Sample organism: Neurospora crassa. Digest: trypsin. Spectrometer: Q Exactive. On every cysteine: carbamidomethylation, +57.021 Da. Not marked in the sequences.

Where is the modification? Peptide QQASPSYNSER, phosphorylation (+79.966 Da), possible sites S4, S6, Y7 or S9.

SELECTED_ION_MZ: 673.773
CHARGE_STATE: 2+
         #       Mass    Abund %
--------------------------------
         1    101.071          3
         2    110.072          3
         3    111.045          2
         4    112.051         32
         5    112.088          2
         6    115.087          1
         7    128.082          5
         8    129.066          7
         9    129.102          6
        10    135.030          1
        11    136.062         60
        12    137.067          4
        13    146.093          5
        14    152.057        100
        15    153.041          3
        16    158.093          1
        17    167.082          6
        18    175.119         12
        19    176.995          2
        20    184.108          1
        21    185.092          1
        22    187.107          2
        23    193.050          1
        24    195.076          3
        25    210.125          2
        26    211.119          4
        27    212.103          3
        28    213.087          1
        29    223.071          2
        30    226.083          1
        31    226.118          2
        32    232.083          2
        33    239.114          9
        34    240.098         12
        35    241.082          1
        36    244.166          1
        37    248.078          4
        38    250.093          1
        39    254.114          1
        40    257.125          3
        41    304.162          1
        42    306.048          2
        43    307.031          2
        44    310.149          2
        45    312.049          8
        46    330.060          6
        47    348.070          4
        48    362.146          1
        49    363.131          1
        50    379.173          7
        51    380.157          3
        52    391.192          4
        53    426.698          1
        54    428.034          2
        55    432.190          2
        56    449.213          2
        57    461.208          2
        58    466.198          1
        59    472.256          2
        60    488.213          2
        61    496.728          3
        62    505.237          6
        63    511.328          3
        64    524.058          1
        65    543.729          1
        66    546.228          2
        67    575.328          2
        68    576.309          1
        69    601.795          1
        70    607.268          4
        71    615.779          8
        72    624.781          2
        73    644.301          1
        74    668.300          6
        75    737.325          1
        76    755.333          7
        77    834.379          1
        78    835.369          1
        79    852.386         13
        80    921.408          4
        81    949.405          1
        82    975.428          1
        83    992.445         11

S4 accounts for y7++ at 426.698, y6 at 755.333 and y7 at 852.386, which S6 cannot do. The assignment to S4 agrees with y5 at 668.300, y6 at 755.333 and y7 at 852.386, while the assignment to Y7 does not. y5 at 668.300, y6 at 755.333 and y7 at 852.386 will fit S4 but will not fit S9. The site is S4, and the peptide is written QQAS[Phospho]PSYNSER.

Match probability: 0.99
Fragment ions: a1 = 101.071; Imm-R-NH3 = 112.088; y1-NH3 = 158.093; y1 = 175.119; b2-H2O = 239.114; b2-NH3 = 240.098; b2 = 257.125; y2 = 304.162; b3-H2O = 310.149; y3 = 391.192; y7++ = 426.698; y8-H3PO4++ = 461.208; y4-NH3 = 488.213; y9-H3PO4++ = 496.728; y4 = 505.237; precursor-H3PO4++ = 624.781; y5 = 668.300; y6-H2O = 737.325; y6 = 755.333; y7-H2O = 834.379; y7 = 852.386; y8-H3PO4 = 921.408; y9-H3PO4 = 992.445